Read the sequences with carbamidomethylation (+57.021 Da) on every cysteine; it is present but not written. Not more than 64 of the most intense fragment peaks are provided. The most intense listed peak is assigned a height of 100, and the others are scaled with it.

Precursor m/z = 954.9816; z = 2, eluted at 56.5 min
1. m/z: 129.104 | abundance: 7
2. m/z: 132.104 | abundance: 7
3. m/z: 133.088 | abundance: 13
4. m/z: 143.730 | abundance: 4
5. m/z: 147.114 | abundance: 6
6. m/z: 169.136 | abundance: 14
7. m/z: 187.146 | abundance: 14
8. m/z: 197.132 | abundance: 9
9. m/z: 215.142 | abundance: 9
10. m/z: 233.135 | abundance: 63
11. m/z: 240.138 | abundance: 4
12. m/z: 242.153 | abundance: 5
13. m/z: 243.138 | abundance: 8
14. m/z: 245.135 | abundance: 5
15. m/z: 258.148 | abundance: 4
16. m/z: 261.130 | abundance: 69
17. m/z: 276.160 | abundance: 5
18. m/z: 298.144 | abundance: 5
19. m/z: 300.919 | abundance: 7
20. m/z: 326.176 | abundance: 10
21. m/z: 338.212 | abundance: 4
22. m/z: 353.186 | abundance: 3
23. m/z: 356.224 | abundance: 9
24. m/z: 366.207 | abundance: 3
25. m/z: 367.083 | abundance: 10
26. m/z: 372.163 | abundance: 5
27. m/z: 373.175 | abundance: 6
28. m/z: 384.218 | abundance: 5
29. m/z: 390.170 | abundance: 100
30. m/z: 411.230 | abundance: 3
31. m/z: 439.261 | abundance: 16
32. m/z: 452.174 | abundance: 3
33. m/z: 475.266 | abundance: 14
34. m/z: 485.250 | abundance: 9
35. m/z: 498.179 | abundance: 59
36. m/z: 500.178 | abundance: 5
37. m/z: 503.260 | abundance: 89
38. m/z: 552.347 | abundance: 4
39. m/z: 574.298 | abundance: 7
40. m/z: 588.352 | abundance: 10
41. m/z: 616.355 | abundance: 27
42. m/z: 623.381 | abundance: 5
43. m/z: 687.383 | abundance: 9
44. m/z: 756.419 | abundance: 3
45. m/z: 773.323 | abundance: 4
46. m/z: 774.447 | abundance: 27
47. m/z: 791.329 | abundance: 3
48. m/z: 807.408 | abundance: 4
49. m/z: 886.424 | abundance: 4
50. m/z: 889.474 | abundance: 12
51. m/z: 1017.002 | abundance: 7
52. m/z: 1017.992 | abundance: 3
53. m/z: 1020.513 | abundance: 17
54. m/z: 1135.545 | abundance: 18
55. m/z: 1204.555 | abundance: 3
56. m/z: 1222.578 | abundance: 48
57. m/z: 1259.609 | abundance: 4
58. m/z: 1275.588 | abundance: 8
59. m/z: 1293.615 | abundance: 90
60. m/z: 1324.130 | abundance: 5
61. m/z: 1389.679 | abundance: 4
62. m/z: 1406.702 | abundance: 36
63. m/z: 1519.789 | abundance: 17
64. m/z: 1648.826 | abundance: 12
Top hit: M[+15.9949]IELIASDMDGTLLNEK
How sure: 99%
Mods: oxidation on M1; Chemical formula: C80H137N19O30S2; Theoretical neutral mass: 1907.9220 Da; Mass error: +13.9 ppm; Bonds covered: 11 of 16
Interpreted peaks:
147.114	y1
276.160	y2
774.447	y7
889.474	y8
1020.513	y9
1135.545	y10
1222.578	y11
1293.615	y12
1406.702	y13
1519.789	y14
1648.826	y15
261.130	b2
390.170	b3
503.260	b4
687.383	b6
129.104	y1-H2O
258.148	y2-H2O
373.175	y3-NH3
1389.679	y13-NH3
197.132	b2-CH4SO
326.176	b3-CH4SO
372.163	b3-H2O
439.261	b4-CH4SO
485.250	b4-H2O
552.347	b5-CH4SO
623.381	b6-CH4SO
233.135	a2
475.266	a4
187.146	int. TL-CO
215.142	int. TL
243.138	int. IE
338.212	int. IEL-H2O
356.224	int. IEL

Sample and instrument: Enzyme used for proteolysis: trypsin. Instrument used: Q Exactive HF-X. Fragmentation used: HCD.